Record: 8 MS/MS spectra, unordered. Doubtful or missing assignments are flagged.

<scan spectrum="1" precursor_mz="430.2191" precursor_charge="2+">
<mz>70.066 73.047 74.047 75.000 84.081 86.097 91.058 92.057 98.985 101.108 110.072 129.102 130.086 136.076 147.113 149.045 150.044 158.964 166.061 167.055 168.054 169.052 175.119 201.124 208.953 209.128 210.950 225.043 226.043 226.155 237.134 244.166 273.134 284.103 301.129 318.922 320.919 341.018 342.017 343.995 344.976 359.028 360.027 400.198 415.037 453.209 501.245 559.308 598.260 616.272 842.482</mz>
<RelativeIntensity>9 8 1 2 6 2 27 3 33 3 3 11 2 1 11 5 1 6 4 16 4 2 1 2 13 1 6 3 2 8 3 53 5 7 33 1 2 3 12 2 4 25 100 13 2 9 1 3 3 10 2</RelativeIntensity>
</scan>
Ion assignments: 147.113 y1+ | 244.166 y2+ | 559.308 y5+ | 301.129 b2+ | 400.198 b3+ | 501.245 b4+ | 616.272 b5+ | 129.102 y1-H2O+ | 130.086 y1-NH3+ | 226.155 y2-H2O+ | 598.260 b5-H2O+ | 273.134 a2+ | 453.209 HVTD internal | 70.066 immonium P | 84.081 immonium K-NH3 | 101.108 immonium K | 110.072 immonium H | 136.076 immonium Y
Ranking:
  YHVTDPK, 0.99

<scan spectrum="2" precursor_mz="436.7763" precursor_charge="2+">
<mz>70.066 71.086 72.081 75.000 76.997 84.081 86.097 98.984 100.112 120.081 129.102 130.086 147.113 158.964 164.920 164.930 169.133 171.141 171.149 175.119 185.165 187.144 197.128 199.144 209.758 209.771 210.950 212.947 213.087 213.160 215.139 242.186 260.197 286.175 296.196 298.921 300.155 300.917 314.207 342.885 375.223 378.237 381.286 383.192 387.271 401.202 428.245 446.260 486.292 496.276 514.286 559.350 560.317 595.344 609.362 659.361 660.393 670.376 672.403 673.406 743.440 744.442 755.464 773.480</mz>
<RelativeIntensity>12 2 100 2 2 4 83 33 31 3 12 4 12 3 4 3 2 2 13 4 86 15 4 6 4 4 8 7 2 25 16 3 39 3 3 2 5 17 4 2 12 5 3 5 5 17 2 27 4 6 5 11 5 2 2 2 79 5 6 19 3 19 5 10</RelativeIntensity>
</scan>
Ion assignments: 147.113 y1+ | 260.197 y2+ | 375.223 y3+ | 446.260 y4+ | 559.350 y5+ | 660.393 y6+ | 773.480 y7+ | 213.160 b2+ | 314.207 b3+ | 129.102 y1-H2O+ | 130.086 y1-NH3+ | 242.186 y2-H2O+ | 755.464 y7-H2O+ | 378.237 y7-H2O++ | 296.196 b3-H2O+ | 595.344 b6-H2O+ | 185.165 a2+ | 187.144 LT-CO internal | 197.128 LT-H2O internal | 215.139 LT internal | 286.175 TIA internal | 300.155 IAD internal | 401.202 TIAD internal | 72.081 immonium V | 84.081 immonium K-NH3 | 86.097 immonium L/I
Ranking:
  VLTIADLK, 0.99

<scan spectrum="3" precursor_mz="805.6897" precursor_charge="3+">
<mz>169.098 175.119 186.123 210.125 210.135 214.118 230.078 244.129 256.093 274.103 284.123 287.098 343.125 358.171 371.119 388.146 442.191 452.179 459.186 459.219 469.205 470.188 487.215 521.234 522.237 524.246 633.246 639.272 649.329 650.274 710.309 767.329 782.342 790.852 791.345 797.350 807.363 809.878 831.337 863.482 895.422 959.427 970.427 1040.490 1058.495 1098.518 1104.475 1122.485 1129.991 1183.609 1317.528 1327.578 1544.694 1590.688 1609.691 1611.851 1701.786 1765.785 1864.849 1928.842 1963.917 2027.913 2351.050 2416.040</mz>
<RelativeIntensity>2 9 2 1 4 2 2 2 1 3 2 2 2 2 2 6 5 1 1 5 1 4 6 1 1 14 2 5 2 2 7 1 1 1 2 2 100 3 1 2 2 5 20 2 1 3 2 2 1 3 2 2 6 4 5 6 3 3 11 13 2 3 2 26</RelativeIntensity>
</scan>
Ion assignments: 175.119 y1+ | 524.246 y4+ | 639.272 y5+ | 710.309 y6+ | 807.363 y7+ | 970.427 y8+ | 1098.518 y9+ | 1327.578 y11+ | 809.878 y13++ | 1765.785 y14+ | 1928.842 y15+ | 2027.913 y16+ | 274.103 b3+ | 388.146 b4+ | 487.215 b5+ | 650.274 b6+ | 1317.528 b11+ | 1701.786 y14-CH4SO+ | 1864.849 y15-CH4SO+ | 1963.917 y16-CH4SO+ | 256.093 b3-H2O+ | 371.119 b4-NH3+ | 469.205 b5-H2O+ | 470.188 b5-NH3+ | 633.246 b6-NH3+ | 1544.694 b13-CH4SO+ | 1590.688 b13-H2O+ | 459.219 a5+ | 169.098 PA internal | 186.123 NV-CO internal | 214.118 NV internal | 230.078 DN internal | 244.129 DK internal | 284.123 PAD internal | 287.098 GDN internal | 358.171 NDK internal | 521.234 KYND internal
Ranking:
  TGDNVYM[Oxidation]KYNDKYPADYADR, 0.99

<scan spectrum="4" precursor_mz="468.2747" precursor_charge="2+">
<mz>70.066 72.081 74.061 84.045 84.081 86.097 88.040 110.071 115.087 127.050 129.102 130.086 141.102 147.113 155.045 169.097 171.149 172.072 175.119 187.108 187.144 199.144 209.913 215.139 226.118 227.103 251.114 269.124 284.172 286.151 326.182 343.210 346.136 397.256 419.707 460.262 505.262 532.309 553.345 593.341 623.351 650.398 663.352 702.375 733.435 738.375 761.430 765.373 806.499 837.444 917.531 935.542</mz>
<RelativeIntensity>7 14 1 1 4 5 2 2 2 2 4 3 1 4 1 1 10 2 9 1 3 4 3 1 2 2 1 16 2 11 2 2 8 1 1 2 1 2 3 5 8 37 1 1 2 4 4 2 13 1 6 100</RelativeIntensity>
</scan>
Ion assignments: 175.119 y1+ | 343.210 y3+ | 553.345 y5+ | 650.398 y6+ | 806.499 y7+ | 286.151 b2+ | 593.341 b5+ | 761.430 b7+ | 326.182 y3-NH3+ | 269.124 b2-NH3+ | 733.435 a7+ | 935.542 prec+ | 70.066 immonium P | 84.045 immonium E-H2O | 86.097 immonium L/I
Ranking:
  ERPPLPAR, 0.99

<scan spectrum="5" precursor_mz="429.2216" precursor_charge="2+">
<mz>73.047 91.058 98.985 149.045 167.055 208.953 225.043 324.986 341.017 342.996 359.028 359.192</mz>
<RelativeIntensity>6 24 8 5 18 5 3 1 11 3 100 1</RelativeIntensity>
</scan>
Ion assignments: 359.192 y3+
Ranking:
  NAVVDPDK, 0.60

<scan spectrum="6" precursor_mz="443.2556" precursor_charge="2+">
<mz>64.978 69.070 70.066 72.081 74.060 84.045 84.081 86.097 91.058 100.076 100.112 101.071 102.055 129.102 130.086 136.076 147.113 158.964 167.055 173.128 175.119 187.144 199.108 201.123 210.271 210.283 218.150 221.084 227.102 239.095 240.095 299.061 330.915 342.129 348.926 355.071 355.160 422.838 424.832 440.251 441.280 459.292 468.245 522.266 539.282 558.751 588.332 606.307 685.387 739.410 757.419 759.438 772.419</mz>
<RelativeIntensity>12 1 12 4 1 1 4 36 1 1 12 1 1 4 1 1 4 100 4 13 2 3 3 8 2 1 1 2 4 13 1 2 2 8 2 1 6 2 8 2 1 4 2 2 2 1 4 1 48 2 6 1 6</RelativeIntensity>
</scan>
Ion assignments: 147.113 y1+ | 218.150 y2+ | 459.292 y4+ | 588.332 y5+ | 685.387 y6+ | 772.419 y7+ | 201.123 b2+ | 129.102 y1-H2O+ | 130.086 y1-NH3+ | 441.280 y4-H2O+ | 173.128 a2+ | 355.160 PEQ internal | 468.245 PEQI internal | 539.282 PEQIA internal | 70.066 immonium P | 84.045 immonium E-H2O | 84.081 immonium K-NH3 | 86.097 immonium L/I | 101.071 immonium Q | 102.055 immonium E
Ranking:
  ISPEQIAK, 0.99

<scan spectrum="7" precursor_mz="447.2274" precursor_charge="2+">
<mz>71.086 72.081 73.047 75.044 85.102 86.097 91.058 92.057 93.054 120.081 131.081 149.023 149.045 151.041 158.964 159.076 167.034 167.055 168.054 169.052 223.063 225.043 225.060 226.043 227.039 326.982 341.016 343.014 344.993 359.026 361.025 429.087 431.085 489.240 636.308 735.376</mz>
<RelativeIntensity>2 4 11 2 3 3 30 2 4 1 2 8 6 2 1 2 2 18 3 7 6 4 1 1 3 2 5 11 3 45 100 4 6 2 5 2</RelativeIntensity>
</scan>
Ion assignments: 489.240 y4+ | 636.308 y5+ | 735.376 y6+ | 159.076 b2+ | 131.081 a2+ | 72.081 immonium V | 120.081 immonium F
Ranking:
  SAVFNEAR, 0.90

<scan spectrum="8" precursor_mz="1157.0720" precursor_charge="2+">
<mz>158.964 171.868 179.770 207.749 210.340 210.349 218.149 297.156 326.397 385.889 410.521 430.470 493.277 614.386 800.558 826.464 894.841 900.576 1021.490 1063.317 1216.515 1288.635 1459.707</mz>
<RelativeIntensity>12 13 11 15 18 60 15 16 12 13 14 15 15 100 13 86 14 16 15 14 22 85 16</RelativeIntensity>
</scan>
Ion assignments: 218.149 y2+ | 614.386 y6+ | 826.464 y8+ | 1288.635 y12+ | 1459.707 y14+ | 1021.490 y21++ | 297.156 PAGA internal
Ranking:
  ASIPAGASAQGNPSYDPDPLSVAK, 0.90

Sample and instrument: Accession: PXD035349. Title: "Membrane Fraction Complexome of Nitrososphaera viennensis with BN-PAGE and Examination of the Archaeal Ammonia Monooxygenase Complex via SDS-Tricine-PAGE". Source organism: Nitrososphaera viennensis EN76. Peptides were generated by digestion with trypsin. MS used: Q Exactive HF. Where isotope peaks gave a fragment's charge, it was converted to its singly charged m/z.